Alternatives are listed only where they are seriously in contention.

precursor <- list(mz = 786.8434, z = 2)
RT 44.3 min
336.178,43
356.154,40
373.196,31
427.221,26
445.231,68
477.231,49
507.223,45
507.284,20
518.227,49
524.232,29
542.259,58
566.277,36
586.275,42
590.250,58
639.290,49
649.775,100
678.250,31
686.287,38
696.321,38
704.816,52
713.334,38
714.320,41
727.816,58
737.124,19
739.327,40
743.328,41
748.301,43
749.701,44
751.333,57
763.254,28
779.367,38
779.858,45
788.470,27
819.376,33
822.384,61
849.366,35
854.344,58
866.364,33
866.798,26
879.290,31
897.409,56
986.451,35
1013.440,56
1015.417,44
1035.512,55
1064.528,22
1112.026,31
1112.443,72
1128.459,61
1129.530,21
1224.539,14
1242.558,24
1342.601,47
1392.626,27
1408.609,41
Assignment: ETTLDFDYHGFVE
Estimated confidence: 99%
Mods: none | Molecular formula: C72H97N15O25 | Precursor error: -3.7 ppm | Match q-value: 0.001 | From protein: Phosphate acyltransferase (plsX, Q9A8I5) | Position in protein: 204-216 | Organism: Caulobacter vibrioides | Neutral mass: 1571.672 Da
Annotated peaks: b4-H2O 427.221, b4 445.231, y8(2+) 507.223, b10(2+) 590.250, b12(2+) 713.334, y6 751.333, y7 866.364, y8 1013.440, y9 1128.459, y11 1342.601

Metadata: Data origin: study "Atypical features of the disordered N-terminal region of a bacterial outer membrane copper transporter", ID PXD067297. The biological source of the sample is Caulobacter vibrioides NA1000. Sample details: strain: NA1000; medium: PYE. The digest was prepared with trypsin. Acquired on timsTOF Pro.